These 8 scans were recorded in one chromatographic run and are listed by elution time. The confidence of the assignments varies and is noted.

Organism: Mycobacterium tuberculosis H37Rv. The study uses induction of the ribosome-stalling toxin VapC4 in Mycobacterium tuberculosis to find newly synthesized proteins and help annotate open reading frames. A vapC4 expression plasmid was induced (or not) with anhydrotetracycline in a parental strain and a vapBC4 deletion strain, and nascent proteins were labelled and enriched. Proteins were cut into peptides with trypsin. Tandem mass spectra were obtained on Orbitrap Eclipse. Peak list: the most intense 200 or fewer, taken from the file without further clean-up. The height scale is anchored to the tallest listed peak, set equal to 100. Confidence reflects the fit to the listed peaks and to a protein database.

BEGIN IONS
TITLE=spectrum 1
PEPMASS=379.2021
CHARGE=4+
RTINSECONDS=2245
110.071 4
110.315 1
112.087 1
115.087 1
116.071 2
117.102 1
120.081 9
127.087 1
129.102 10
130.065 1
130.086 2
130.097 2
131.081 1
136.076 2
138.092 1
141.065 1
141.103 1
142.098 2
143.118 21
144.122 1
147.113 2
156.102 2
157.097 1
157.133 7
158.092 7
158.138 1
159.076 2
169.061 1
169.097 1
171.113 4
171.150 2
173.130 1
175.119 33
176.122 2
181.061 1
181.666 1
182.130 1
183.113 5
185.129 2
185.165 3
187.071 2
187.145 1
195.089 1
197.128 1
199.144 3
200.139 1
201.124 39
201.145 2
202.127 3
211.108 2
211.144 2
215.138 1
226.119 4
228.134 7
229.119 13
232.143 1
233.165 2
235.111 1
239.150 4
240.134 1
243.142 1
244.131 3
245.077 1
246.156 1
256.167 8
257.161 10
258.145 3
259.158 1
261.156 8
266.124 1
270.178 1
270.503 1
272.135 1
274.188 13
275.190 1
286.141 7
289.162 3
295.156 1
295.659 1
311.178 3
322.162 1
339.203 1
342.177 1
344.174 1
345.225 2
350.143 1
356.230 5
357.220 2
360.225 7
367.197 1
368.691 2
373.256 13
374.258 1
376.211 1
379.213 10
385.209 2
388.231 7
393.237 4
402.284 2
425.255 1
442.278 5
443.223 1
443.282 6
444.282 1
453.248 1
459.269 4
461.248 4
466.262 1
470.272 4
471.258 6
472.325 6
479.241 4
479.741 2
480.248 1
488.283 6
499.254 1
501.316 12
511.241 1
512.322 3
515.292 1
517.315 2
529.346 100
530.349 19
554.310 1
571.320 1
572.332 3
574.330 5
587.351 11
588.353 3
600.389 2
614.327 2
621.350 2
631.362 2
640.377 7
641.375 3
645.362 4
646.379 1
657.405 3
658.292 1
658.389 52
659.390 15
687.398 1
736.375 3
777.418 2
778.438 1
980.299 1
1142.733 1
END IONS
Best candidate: VRHIDDFNDKVR
Match probability: 99%
Molecular formula: C65H104N22O20; Bond coverage: 8 of 11; Protein: DNA translocase FtsK (ftsK, P9WNA3); Position in protein: 574-585; Precursor neutral mass: 1512.779 Da; Order not shown by the fragments: V1-H3, I4-D5
Ions assigned: 175.119 y1, 274.188 y2, 257.161 y2-NH3, 120.081 b2-NH3++, 158.092 y1-NH3, 110.071 imm H, 239.150 b2-NH3, 393.237 b3, 736.375 b6, 311.178 b5++, 176.122 y1 13C, 402.284 y3, 368.691 b6++, 517.315 y4, 631.362 y5, 621.350 b5, 614.327 y5-NH3, 112.087 imm R-NH3, 295.156 b7+++, 376.211 b3-NH3, 275.190 y2 13C, 499.254 b8++, 259.158 y4++

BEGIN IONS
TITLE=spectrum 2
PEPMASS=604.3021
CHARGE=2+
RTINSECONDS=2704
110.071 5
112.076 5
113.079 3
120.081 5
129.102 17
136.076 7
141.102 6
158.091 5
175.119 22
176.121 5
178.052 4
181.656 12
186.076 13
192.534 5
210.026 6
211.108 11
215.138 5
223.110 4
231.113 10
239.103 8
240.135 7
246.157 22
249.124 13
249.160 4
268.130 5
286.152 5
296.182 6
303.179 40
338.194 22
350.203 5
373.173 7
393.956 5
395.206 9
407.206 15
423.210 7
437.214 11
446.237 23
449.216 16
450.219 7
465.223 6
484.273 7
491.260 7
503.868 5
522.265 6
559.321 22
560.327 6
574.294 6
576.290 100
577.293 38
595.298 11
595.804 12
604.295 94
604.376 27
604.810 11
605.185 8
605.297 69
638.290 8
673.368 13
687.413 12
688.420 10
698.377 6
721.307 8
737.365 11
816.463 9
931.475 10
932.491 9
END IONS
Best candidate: EFDEKIAEAR
Match probability: 99%
Molecular formula: C52H82N14O19; Bond coverage: 7 of 9; Protein: ATP-dependent Clp protease ATP-binding subunit ClpC1 (clpC1, P9WPC9); Position in protein: 423-432; Precursor neutral mass: 1206.590 Da; Order not shown by the fragments: E1-F2, A7-E8
Ions assigned: 446.237 y4, 559.321 y5, 175.119 y1, 246.157 y2, 249.124 a2, 595.804 parent-H2O++ 13C, 687.413 y6, 595.298 parent-H2O++, 931.475 y8, 688.420 y6 13C, 816.463 y7, 373.173 b6-NH3++, 560.327 y5 13C, 120.081 imm F, 176.121 y1 13C, 158.091 y1-NH3

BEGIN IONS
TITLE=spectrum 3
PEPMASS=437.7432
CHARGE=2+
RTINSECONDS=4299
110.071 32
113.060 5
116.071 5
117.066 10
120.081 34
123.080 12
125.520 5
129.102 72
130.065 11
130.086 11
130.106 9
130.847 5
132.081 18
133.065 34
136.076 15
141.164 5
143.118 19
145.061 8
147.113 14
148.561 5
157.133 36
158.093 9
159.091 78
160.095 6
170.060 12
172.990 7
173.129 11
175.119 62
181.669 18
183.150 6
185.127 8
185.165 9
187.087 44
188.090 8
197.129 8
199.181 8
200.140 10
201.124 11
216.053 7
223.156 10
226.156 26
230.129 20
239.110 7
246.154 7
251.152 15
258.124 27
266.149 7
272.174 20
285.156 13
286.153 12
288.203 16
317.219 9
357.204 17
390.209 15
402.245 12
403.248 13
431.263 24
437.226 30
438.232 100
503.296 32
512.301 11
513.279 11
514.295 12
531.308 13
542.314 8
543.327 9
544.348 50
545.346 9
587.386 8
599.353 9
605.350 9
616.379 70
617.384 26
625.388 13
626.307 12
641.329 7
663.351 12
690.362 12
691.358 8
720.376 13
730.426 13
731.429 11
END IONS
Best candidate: SGWLNGIK
Match probability: 98%
Molecular formula: C40H63N11O11; Bond coverage: 5 of 7; Protein: Steroid C26-monooxygenase (cyp125, P9WPP1); Position in protein: 412-419; Precursor neutral mass: 873.472 Da; Order not shown by the fragments: S1-G2, G6-I7
Ions assigned: 159.091 imm W, 129.102 y1-H2O, 544.348 y5, 431.263 y4, 357.204 y6-NH3++, 147.113 y1, 730.426 y6, 130.086 y1-NH3, 731.429 y6 13C, 117.066 a2, 545.346 y5 13C, 317.219 y3, 130.106 y1-H2O 13C, 145.061 b2, 160.095 imm W 13C

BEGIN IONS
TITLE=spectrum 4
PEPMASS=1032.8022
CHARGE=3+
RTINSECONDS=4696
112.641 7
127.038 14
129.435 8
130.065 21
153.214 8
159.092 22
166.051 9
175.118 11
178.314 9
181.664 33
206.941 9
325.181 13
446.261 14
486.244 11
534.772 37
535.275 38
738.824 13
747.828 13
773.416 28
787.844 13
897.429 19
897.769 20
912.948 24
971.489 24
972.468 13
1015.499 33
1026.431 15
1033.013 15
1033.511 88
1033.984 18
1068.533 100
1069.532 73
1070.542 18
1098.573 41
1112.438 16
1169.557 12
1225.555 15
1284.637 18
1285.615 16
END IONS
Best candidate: SHGPQGTEC(cam)ASLSWSVQDTPPNDQAGLEK
Match probability: 60%
Precursor neutral mass: 3095.385 Da
Ions assigned: 1068.533 y10, 1069.532 y10 13C, 535.275 y10++ 13C, 534.772 y10++, 971.489 y9, 159.092 imm W, 1070.542 y10 13C2, 1112.438 b11, 446.261 y4, 1169.557 y11, 486.244 y9++

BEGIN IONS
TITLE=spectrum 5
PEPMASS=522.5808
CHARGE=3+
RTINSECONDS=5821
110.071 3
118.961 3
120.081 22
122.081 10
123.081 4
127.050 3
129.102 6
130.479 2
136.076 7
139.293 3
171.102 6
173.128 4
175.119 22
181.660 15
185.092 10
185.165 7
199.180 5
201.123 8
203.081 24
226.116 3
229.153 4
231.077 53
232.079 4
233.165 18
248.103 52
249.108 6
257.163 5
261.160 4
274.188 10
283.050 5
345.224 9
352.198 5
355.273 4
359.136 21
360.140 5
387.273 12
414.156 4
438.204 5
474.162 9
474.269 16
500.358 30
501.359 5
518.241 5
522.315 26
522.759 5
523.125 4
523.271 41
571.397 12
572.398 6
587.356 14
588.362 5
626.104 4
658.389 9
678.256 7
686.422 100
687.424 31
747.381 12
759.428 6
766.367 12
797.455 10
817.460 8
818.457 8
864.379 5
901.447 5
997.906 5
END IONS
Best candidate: SPADC(cam)FETALEAVR
Match probability: 99%
Molecular formula: C66H104N18O24S; Bond coverage: 8 of 13; Protein: 2-oxoglutarate oxidoreductase subunit KorA (korA, O53182); Position in protein: 394-407; Precursor neutral mass: 1564.721 Da; Order not shown by the fragments: S1-P2, A3-F6, E7-T8
Ions assigned: 120.081 imm F, 175.119 y1, 474.269 y4, 587.356 y5, 185.092 b2, 274.188 y2, 345.224 y3, 658.389 y6, 678.256 b6, 257.163 y2-NH3, 588.362 y5 13C

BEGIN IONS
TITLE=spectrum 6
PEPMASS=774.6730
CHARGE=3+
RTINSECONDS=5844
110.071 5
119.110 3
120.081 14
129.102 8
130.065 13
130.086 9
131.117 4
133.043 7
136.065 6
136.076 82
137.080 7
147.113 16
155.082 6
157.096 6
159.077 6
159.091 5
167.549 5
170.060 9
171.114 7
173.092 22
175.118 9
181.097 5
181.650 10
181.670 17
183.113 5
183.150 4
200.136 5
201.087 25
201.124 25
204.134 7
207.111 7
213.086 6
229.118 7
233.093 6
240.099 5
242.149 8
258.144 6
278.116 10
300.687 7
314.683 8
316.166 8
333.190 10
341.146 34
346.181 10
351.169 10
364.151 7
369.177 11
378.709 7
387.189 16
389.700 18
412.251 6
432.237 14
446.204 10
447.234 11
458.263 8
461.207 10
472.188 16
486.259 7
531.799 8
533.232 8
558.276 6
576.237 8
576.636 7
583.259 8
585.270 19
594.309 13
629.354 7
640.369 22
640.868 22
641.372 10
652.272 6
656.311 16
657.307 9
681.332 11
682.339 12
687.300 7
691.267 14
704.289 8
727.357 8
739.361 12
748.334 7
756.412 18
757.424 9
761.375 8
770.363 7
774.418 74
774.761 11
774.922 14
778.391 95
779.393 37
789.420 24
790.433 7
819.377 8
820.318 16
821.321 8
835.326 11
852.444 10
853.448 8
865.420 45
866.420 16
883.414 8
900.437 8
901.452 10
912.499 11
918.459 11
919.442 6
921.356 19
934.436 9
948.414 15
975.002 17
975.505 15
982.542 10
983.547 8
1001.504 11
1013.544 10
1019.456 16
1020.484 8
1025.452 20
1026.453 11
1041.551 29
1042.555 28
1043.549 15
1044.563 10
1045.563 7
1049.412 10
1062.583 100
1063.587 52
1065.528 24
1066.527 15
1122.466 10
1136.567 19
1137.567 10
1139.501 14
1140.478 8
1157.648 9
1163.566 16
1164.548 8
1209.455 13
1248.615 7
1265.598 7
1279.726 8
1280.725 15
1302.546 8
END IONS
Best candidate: EASGNDLLTVLC(cam)QTEDDDGNR
Match probability: 90%
Molecular formula: C91H148N28O41S; Bond coverage: 11 of 20; Protein: Putative cytochrome P450 136 (cyp136, P9WPM7); Position in protein: 267-287; Precursor neutral mass: 2320.997 Da; Order not shown by the fragments: E1-A2, S3-L7, L8-L11, G19-N20
Ions assigned: 201.087 b2, 173.092 a2, 921.356 y8, 820.318 y7, 691.267 y6, 1209.455 y10, 461.207 y4, 1049.412 y9, 346.181 y3, 175.118 y1, 821.321 y7 13C, 576.237 y5, 883.414 b9-H2O, 133.043 imm C(cam), 687.300 b7
Likely interfering peptide: AEYPDQMLAYNC(cam)SPSFNWK, charge 3, m/z 774.34; its peaks: 147.113 y1, 364.151 b3, 447.234 y3, 594.309 y4, 681.332 y5, 704.289 b6, 778.391 y6, 835.326 b7, 865.420 y7, 948.414 b8, 1019.456 b9, 1025.452 y8, 1139.501 y9

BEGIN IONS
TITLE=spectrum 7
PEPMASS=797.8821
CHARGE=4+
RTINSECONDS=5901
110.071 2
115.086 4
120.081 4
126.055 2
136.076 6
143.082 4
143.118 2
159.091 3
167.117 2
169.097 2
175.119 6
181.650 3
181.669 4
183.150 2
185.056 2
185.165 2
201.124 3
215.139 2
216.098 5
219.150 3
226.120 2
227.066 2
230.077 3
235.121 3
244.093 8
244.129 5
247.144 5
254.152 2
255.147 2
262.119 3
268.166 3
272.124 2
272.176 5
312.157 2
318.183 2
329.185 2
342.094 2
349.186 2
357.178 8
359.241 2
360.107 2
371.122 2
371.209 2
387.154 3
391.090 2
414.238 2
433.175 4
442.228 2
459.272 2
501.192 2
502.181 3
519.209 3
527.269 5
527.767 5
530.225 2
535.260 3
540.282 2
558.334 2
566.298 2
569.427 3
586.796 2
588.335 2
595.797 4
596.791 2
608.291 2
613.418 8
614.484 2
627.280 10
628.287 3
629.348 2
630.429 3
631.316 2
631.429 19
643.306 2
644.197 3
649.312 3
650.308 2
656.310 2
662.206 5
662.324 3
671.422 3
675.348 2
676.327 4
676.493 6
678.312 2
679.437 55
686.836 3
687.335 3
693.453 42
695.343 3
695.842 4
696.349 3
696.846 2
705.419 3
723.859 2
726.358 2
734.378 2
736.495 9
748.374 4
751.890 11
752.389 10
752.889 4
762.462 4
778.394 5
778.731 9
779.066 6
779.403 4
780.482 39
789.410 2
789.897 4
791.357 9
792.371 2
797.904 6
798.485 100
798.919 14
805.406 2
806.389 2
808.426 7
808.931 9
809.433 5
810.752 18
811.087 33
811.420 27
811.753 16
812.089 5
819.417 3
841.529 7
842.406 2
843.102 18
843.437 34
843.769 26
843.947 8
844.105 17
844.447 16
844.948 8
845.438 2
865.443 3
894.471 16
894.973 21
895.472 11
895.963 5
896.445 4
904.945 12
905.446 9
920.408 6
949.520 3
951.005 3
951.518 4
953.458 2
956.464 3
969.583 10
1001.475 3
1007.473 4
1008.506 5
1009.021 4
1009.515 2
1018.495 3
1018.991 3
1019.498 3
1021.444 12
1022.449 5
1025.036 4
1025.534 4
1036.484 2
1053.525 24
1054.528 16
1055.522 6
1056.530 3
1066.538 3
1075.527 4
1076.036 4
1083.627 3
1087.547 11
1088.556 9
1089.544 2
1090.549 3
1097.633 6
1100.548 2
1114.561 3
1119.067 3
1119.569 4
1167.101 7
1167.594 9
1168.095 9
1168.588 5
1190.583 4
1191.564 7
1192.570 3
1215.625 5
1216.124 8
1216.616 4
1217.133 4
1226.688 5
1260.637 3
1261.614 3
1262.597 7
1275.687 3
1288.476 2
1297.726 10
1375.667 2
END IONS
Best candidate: AAEDDC(cam)PPPGYDITALLQAHPHAVNGTAMR
Match probability: 90%
Molecular formula: C136H210N40O45S2; Bond coverage: 22 of 29; Protein: Probable multifunctional mycocerosic acid synthase membrane-associated Mas (mas, I6Y231); Position in protein: 1011-1040; Precursor neutral mass: 3187.499 Da; Order not shown by the fragments: P9-Y11, T14-A15, G26-M29
Ions assigned: 843.437 y24+++ 13C, 811.087 y23+++ 13C, 811.420 y23+++ 13C2, 843.769 y24+++ 13C2, 1053.525 y10, 894.973 y17++ 13C, 810.752 y23+++, 843.102 y24+++, 844.105 y24+++ 13C3, 894.471 y17++, 1054.528 y10 13C, 811.753 y23+++ 13C3, 751.890 y14++, 895.472 y17++ 13C2, 752.389 y14++ 13C, 627.280 internal PPPGYD, 778.731 y22+++ 13C, 1168.095 y22++ 13C2, 1167.594 y22++ 13C, 808.931 y15++ 13C, 1216.124 y23++ 13C, 1167.101 y22++, 808.426 y15++, 1055.522 y10 13C2, 779.066 y22+++ 13C2, 136.076 imm Y, 175.119 y1, 527.767 y10++ 13C, 662.206 b6, 1168.588 y22++ 13C3, 527.269 y10++, 809.433 y15++ 13C2, 1008.506 y19++, 778.394 y22+++, 244.129 a3, 1215.625 y23++, 1216.616 y23++ 13C2, 779.403 y22+++ 13C3, 752.889 y14++ 13C2, 115.086 a2, 143.082 b2, 896.445 y25+++, 433.175 internal PGYD, 748.374 y7, 695.842 y13++ 13C, 1190.583 y11, 595.797 y11++, 696.349 y13++ 13C2, 956.464 y9, 1261.614 y12, 502.181 b5, 628.287 internal PPPGYD 13C, 951.005 y18++, 686.836 y13-NH3++, 535.260 y5, 1056.530 y10 13C3, 695.343 y13++, 819.417 y8, 687.335 y13-NH3++ 13C, 649.312 y6, 387.154 b4, 644.197 b6-H2O, 272.124 b3, 1036.484 y10-NH3, 1288.476 b12, 530.225 internal PPGYD, 110.071 imm H, 631.316 y12++, 360.107 internal EDD, 349.186 internal PPPG, 342.094 internal EDD-H2O, 586.796 y11-H2O++, 643.306 internal PPGYDI, 696.846 y13++ 13C3, 391.090 internal DDC(cam)

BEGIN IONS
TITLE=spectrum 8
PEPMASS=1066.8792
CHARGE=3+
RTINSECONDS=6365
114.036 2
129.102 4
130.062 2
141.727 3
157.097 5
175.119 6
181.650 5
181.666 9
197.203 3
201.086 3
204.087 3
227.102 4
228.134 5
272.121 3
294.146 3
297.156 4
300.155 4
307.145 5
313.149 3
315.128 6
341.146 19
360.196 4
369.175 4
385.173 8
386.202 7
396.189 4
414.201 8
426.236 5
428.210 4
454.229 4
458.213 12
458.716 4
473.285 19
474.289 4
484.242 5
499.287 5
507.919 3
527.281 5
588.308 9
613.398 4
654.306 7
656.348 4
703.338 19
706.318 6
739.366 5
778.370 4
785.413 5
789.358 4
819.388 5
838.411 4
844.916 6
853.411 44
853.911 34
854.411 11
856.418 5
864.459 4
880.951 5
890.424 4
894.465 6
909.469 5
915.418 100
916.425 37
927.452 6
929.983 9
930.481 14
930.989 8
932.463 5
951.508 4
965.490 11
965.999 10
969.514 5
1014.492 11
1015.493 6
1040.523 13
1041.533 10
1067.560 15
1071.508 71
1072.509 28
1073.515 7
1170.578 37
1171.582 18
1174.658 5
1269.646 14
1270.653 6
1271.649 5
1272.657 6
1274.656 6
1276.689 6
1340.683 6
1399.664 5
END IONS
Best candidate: VGAGEIETVLLGHPDVAEAAVVGVPDDDLGQR
Match probability: 99%
Molecular formula: C138H224N38O49; Bond coverage: 17 of 31; Protein: Probable fatty-acid-CoA ligase FadD36 (Fatty-acid-CoA synthetase) (Fatty-acid-CoA synthase) (fadD36, O05295); Position in protein: 386-417; Precursor neutral mass: 3197.616 Da; Order not shown by the fragments: V1-G2, G4-E5, E7-H13, P14-E18, P25-D26, G30-Q31
Ions assigned: 915.418 y8, 1071.508 y10, 916.425 y8 13C, 1170.578 y11, 1072.509 y10 13C, 703.338 y6, 473.285 y4, 1171.582 y11 13C, 930.481 b19++ 13C, 1269.646 y12, 458.213 y8++, 1014.492 y9, 965.490 b20++, 965.999 b20++ 13C, 588.308 y5, 929.983 b19++, 930.989 b19++ 13C2, 414.201 b5, 1073.515 y10 13C2, 386.202 a5, 1340.683 y13, 175.119 y1, 1276.689 b13, 1272.657 y12 13C3, 1270.653 y12 13C, 1015.493 y9 13C, 894.465 b18++, 315.128 internal GAGE, 739.366 b8-H2O, 785.413 b16-H2O++, 499.287 a6, 228.134 b3, 157.097 b2, 1271.649 y12 13C2, 527.281 b6, 129.102 a2, 951.508 b10-H2O, 300.155 internal GEI, 369.175 internal GVPD, 458.716 y8++ 13C, 474.289 y4 13C, 360.196 y3, 396.189 b5-H2O, 201.086 internal AE